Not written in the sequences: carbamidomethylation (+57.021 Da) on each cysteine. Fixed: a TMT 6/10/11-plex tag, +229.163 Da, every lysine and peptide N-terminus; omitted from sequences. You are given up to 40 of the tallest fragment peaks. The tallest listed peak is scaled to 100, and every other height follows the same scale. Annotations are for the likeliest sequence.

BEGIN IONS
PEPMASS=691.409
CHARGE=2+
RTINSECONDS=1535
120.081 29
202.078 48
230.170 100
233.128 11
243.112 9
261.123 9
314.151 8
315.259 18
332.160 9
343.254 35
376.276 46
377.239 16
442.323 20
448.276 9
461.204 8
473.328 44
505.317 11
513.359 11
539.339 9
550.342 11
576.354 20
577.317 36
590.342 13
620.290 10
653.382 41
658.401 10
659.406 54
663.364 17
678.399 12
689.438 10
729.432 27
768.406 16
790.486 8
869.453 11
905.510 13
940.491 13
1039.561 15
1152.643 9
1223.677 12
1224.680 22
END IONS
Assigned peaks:
* 376.276 = y1 +K
* 539.339 = y2 +Y
* 653.382 = y3 +N
* 768.406 = y4 +N(+0.98)
* 869.453 = y5 +T
* 940.491 = y6 +A
* 1039.561 = y7 +V
* 343.254 = b1 +L
* 442.323 = b2 +V
* 513.359 = b3 +A
* 729.432 = b5 +TN(+0.98)
* 315.259 = a1
* 230.170 = intact tag
Peptide matches:
1. LVATN(+0.98)NYK (0.99)
Formula: C57[13C]8H106N12[15N]2O18
Calculated mass: 1380.8019 Da
Intensity explained: 44%
Observed mass: 1380.803 Da

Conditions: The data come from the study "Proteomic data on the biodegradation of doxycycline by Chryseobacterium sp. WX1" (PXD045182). The sample is from Chryseobacterium sp. P567. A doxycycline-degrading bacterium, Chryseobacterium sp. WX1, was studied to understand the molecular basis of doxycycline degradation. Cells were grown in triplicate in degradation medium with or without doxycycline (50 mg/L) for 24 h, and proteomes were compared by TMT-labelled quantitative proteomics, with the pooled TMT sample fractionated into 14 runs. The sample: strain: WX1; material: cells; time: 24 h; medium: doxycycline degradation medium. Proteins were cut into peptides with trypsin. MS instrument: Orbitrap Exploris 480 | fragmentation: HCD.